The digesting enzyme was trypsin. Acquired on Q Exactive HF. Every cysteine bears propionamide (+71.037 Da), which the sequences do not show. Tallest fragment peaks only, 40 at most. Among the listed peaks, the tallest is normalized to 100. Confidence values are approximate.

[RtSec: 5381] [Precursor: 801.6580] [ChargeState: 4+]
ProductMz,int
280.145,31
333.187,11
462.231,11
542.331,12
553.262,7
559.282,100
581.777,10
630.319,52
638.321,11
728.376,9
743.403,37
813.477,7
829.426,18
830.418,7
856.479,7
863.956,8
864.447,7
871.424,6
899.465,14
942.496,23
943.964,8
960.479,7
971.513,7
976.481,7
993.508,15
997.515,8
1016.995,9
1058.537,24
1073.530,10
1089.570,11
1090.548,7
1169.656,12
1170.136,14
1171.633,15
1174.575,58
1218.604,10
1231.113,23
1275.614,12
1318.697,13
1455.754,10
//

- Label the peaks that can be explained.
  y3 (333.187), y4 (462.231), y5 (559.282), y5 2+ (280.145), y6 (630.319), y7 (743.403), y8 (856.479), y9 (971.513), y10 (1058.537), y11 (1171.633), y12 (1318.697), y13 (1455.754), y13 2+ (728.376), y16 2+ (863.956), y17 2+ (899.465), y19 2+ (993.508), b7 (829.426), b8 (942.496), b9 (1089.570), b10 (1218.604), b11 (1275.614), b11 2+ (638.321), b18 2+ (1016.995), b19 2+ (1073.530), b21 2+ (1174.575), b22 2+ (1231.113)

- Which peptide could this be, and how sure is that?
  IPDRPYSLFEGMAGTIHFLSDILAPEASR (confidence 99%)

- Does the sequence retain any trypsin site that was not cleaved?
  None were missed.